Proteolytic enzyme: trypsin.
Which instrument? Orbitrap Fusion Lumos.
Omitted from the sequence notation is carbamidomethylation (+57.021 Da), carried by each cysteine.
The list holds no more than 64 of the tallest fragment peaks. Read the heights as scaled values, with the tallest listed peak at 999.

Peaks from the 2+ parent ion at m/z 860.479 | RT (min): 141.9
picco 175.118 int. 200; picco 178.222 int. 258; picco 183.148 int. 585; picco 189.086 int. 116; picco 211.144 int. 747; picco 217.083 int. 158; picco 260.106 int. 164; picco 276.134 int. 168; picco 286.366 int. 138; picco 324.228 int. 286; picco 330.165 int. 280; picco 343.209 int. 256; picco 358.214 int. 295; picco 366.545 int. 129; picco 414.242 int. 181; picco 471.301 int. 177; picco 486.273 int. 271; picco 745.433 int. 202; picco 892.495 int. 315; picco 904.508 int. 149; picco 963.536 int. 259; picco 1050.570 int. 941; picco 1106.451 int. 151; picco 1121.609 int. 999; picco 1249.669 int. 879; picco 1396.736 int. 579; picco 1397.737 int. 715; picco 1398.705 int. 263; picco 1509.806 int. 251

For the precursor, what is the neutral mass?
Using (m/z − 1.00728) × 2, the mass is 1718.943 Da.

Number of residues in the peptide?
The peptide has 16 residues.

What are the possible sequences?
LPLFQASAFAFLAPAR
Chance of being right: 99%

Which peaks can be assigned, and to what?
175.118 (y1), 183.148 (a2), 211.144 (b2), 276.134 (internal FQ), 324.228 (b3), 343.209 (y3), 358.214 (internal PLF), 414.242 (y4), 471.301 (b4), 486.273 (internal PLFQ), 745.433 (y7), 892.495 (y8), 963.536 (y9), 1050.570 (y10), 1121.609 (y11), 1249.669 (y12), 1396.736 (y13), 1397.737 (y13 13C), 1509.806 (y14)

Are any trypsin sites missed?
None.

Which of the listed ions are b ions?
b2, b3 and b4.